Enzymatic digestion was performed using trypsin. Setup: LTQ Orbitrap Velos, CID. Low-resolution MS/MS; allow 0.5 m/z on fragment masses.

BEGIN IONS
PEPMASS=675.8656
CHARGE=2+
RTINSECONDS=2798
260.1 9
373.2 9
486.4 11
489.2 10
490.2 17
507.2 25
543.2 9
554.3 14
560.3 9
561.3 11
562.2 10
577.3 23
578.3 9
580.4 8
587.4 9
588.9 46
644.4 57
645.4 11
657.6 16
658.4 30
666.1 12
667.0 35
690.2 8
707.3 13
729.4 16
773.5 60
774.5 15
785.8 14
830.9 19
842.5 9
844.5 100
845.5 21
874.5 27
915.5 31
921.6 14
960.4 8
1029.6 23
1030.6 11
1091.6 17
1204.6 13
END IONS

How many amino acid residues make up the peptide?
A total of 13 residues.

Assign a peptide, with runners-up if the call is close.
SSFNAAEGTLILK
Certainty: almost certain, 99%

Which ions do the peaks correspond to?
{"260.1": "y2", "373.2": "y3", "486.4": "y4", "489.2": "b5-H2O", "490.2": "b5-NH3", "507.2": "b5", "560.3": "b6-H2O", "561.3": "b6-NH3", "578.3": "b6", "587.4": "y5", "588.9": "y11^2", "644.4": "y6", "645.4": "y6 M+1", "667.0": "prec-H2O^2", "690.2": "b7-NH3", "707.3": "b7", "773.5": "y7", "774.5": "y7 M+1", "844.5": "y8", "845.5": "y8 M+1", "915.5": "y9", "960.4": "b10-H2O", "1029.6": "y10", "1030.6": "y10 M+1", "1091.6": "b11", "1204.6": "b12"}

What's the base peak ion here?
The annotation at m/z 844.5 is y8, which stands for the last 8 residues (AEGTLILK), charge 1+.

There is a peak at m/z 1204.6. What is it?
That peak, m/z 1204.6, is b12: the first 12 residues (SSFNAAEGTLIL), charge 1+.